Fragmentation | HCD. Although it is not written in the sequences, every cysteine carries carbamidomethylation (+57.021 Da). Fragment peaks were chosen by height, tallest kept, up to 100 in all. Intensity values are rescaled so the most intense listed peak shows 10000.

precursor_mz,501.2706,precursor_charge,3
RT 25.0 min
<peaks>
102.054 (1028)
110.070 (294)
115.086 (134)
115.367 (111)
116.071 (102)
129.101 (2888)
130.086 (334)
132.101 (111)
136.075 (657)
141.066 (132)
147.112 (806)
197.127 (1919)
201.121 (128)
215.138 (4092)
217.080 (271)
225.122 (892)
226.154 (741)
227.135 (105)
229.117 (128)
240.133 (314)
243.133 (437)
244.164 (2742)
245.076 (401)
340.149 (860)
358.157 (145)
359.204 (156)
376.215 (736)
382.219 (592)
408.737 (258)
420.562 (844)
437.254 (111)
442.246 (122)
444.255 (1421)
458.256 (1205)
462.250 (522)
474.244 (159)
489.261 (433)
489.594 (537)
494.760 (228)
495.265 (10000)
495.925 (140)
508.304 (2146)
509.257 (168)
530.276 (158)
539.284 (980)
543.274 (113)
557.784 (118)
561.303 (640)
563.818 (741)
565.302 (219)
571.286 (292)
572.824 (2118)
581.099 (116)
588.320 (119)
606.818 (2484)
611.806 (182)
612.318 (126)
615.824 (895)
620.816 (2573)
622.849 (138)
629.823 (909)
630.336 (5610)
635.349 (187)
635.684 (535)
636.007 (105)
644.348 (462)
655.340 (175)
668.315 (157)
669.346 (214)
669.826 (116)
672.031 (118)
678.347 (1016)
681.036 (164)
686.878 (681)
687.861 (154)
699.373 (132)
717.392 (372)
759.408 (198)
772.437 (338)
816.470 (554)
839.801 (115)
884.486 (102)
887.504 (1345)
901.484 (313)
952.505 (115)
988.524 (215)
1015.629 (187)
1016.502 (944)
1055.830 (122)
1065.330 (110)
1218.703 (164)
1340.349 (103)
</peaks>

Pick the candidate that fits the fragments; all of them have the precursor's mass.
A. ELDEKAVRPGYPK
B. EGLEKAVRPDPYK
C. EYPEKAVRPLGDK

Chosen: A (ELDEKAVRPGYPK). For the b and y ions, the match counts are 16 for A, 4 for B and 3 for C.

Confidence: 99%
Fragment ions:
- 147.112: y1
- 244.164: y2
- 561.303: y5
- 359.204: y6(2+)
- 816.470: y7
- 408.737: y7(2+)
- 887.504: y8
- 444.255: y8(2+)
- 508.304: y9(2+)
- 572.824: y10(2+)
- 382.219: y10(3+)
- 630.336: y11(2+)
- 420.562: y11(3+)
- 686.878: y12(2+)
- 458.256: y12(3+)
- 243.133: b2
- 358.157: b3
- 629.823: b11(2+)
- 678.347: b12(2+)
- 129.101: y1-18
- 130.086: y1-17
- 226.154: y2-18
- 227.135: y2-17
- 563.818: y10-18(2+)
- 225.122: b2-18
- 340.149: b3-18
- 668.315: b6-18
- 462.250: b8-18(2+)
- 539.284: b10-18(2+)
- 620.816: b11-18(2+)
- 669.346: b12-18(2+)
- 102.054: a1
- 215.138: a2
- 495.265: precursor-18(3+)
- 201.121: internal-LD-28
- 217.080: internal-DE-28
- 229.117: internal-LD
- 245.076: internal-DE
- 474.244: internal-RPGY
- 136.075: imm(Y)